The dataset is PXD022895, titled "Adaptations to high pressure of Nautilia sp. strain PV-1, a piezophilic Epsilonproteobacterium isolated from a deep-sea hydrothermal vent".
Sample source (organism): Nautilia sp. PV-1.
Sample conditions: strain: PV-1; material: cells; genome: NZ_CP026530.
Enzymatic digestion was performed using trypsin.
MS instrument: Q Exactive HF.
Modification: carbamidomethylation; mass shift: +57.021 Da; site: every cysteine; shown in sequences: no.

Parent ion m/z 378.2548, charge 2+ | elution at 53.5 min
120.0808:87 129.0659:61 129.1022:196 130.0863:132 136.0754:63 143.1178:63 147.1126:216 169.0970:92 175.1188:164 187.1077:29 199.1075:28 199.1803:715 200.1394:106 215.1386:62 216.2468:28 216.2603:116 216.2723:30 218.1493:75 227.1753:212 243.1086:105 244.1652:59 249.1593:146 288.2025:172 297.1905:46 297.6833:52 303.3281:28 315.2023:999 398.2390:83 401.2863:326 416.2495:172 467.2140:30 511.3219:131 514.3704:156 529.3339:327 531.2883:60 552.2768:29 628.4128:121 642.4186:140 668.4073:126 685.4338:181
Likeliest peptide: IIITPAK
Probability correct: 99%
PTMs: none
Monoisotopic mass: 754.4953 Da
Error: -0.3 ppm
Cleavages seen: 6 of 6
Protein match: glutamate synthase (NADPH) (NAMH_1569, B9L6G9)
Observed mass: 754.495 Da
Residues whose order the peaks leave open: none
Peak identities: 129.1022 = y1-H2O; 130.0863 = y1-NH3; 147.1126 = y1; 169.0970 = internal-PA; 199.1075 = internal-TP; 199.1803 = a2; 200.1394 = y2-H2O; 215.1386 = internal-IT; 218.1493 = y2; 227.1753 = b2; 297.1905 = y3-H2O; 315.2023 = y3; 398.2390 = y4-H2O; 416.2495 = y4; 511.3219 = y5-H2O; 529.3339 = y5; 642.4186 = y6